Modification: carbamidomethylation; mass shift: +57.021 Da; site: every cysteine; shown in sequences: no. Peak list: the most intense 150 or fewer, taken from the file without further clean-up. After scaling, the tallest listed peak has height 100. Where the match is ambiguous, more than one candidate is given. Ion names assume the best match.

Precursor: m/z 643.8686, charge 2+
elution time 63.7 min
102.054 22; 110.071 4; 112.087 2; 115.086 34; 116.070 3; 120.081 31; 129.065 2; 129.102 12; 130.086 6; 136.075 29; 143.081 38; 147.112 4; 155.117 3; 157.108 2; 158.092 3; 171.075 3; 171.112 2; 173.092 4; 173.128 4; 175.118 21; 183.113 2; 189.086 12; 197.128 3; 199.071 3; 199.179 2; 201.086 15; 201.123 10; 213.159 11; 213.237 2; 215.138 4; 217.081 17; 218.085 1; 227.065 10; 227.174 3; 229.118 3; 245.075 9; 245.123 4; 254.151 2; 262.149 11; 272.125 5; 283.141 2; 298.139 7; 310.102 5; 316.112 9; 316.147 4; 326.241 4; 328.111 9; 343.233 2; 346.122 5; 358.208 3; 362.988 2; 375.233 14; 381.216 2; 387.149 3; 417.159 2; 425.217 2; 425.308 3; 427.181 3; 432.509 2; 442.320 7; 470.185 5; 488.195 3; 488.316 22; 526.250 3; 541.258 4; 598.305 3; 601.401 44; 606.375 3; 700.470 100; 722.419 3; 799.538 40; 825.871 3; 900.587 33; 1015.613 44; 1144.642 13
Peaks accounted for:
  175.118 y1
  262.149 y2
  375.233 y3
  488.316 y4
  601.401 y5
  700.470 y6
  799.538 y7
  900.587 y8
  1015.613 y9
  1144.642 y10
  143.081 b2
  272.125 b3
  387.149 b4
  488.195 b5
  157.108 y1-18
  158.092 y1-17
  245.123 y2-17
  358.208 y3-17
  470.185 b5-18
  115.086 a2
  173.092 int. AE-28
  173.128 int. TV-28
  183.113 int. TV-18
  189.086 int. DT-28
  199.071 int. DT-18
  199.179 int. LI-28
  201.086 int. AE
  201.123 int. TV
  213.159 int. VL
  217.081 int. DT
  227.065 int. ED-18
  227.174 int. LI
  245.075 int. ED
  298.139 int. DTV-18
  316.112 int. AED
  316.147 int. DTV
  326.241 int. VLI
  328.111 int. EDT-18
  346.122 int. EDT
  417.159 int. AEDT
  425.308 int. VVLI
  102.054 immonium E
  112.087 immonium R-17
  218.085 int. DT+i
Ranked matches: {"AAEDTVVLILSR": 0.99}
Modifications: none; Molecular formula: C56H99N15O19; Monoisotopic mass: 1285.7242 Da; Precursor error: -1.2 ppm; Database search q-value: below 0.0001; From protein: Cyclic nucleotide-binding domain-containing protein (HMPREF9195_01878, A0AA87TG03); Measured neutral mass: 1285.723 Da; Order not fixed by the main ion series: none

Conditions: The proteins were cleaved with trypsin. Acquisition instrument: Q Exactive.